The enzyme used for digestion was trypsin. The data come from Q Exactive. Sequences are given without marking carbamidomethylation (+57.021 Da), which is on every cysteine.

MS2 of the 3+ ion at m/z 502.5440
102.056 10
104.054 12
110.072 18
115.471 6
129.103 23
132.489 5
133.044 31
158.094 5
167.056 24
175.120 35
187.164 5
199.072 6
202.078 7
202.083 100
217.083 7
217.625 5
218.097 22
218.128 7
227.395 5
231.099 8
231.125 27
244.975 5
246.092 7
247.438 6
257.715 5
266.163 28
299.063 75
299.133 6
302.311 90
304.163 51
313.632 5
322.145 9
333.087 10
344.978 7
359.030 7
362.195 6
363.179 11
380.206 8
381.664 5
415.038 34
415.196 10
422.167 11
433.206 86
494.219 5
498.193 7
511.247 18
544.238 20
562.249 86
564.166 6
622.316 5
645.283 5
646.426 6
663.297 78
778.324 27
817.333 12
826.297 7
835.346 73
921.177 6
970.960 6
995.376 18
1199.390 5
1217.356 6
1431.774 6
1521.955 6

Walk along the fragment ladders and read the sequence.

The precursor's neutral mass is 1504.610 Da, given m/z 502.5440 and charge 3+.

From the C-terminus, the y series, with water plus one proton (19.018) as its origin:
y1 175.120: +156.102 = R
y2 304.163: +129.043 = E
y3 433.206: +129.043 = E
y4 562.249: +129.043 = E
y5 663.297: +101.048 = T
y6 778.324: +115.027 = D
y7 835.346: +57.022 = G
y8 995.376: +160.030 = C(+57.02)
Last y ion to MH+: 510.24 = a stretch of undetermined residues

The b series is read from the N-terminus and starts from a proton (1.007):
b2 266.163: +265.156 = a gap that may be H + K (this step gives no order)
b3 380.206: +114.043 = N
b4 511.247: +131.041 = M

These singly charged ions give only part of the sequence: <gap 265.156>NMCGDTEEER.

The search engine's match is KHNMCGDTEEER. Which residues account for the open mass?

265.156: KH, 265.154 by calculation
The whole peptide comes to 1504.603 Da, against 1504.610 measured.

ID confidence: confident
Assigned peaks:
immonium E 102.056
immonium M 104.054
immonium H 110.072
immonium C(cam) 133.044
y_1-NH3+ 158.094
y_1+ 175.120
int DT-H2O 199.072
int DT 217.083
int NM-CO 218.097
int TE 231.099
int NM 246.092
b_2+ 266.163
y_2+ 304.163
int CGD 333.087
b_3-H2O+ 362.195
b_3-NH3+ 363.179
b_3+ 380.206
y_3-H2O+ 415.196
b_7++ 422.167
y_3+ 433.206
b_4-NH3+ 494.219
y_8++ 498.193
b_4+ 511.247
y_4-H2O+ 544.238
y_4+ 562.249
y_5-H2O+ 645.283
y_5+ 663.297
y_6+ 778.324
y_7-H2O+ 817.333
b_7-NH3+ 826.297
y_7+ 835.346
y_8+ 995.376